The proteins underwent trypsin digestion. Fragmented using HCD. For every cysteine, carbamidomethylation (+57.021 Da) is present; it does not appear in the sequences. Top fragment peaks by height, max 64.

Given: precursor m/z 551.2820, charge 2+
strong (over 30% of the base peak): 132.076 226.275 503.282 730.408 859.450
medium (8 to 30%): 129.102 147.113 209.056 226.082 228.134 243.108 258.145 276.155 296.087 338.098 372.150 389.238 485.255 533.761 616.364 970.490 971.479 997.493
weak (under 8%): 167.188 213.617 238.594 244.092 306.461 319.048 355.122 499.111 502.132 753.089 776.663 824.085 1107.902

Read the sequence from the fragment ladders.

The precursor, m/z 551.2820 with charge state 2+, has neutral mass 1100.549 Da.

We read the y series from the C-terminus, starting from water plus a proton (19.018):
y1 147.113: +128.095 = K
y2 276.155: +129.042 = E
y3 389.238: +113.083 = L/I
y4 503.282: +114.044 = N
y5 616.364: +113.082 = L/I
y6 730.408: +114.044 = N
y7 859.450: +129.042 = E
From the final y ion to the whole peptide (MH+): 242.11 = a gap that may be E + L/I, or N + Q (this step gives no order)

b ions, from the N-terminus, starting at a proton (1.007):
b2 243.108: +242.101 = a gap that may be N + Q (this step gives no order)
b3 372.150: +129.042 = E

Sequence with mass gaps: [242.101 Da]ENLNLEK. Any L could be I.

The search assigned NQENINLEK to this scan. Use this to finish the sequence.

242.101: NQ, 242.102 by calculation
The peptide's calculated mass is 1100.546 Da.

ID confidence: very high
Peak assignments:
859.450: y7
730.408: y6
503.282: y4
243.108: b2
147.113: y1
226.082: b2-NH3
129.102: y1-H2O
276.155: y2
228.134: int(NI)
616.364: y5
258.145: y2-H2O
372.150: b3
485.255: y8-H2O^2+
389.238: y3
970.490: y8-NH3
355.122: b3-NH3
244.092: int(EN)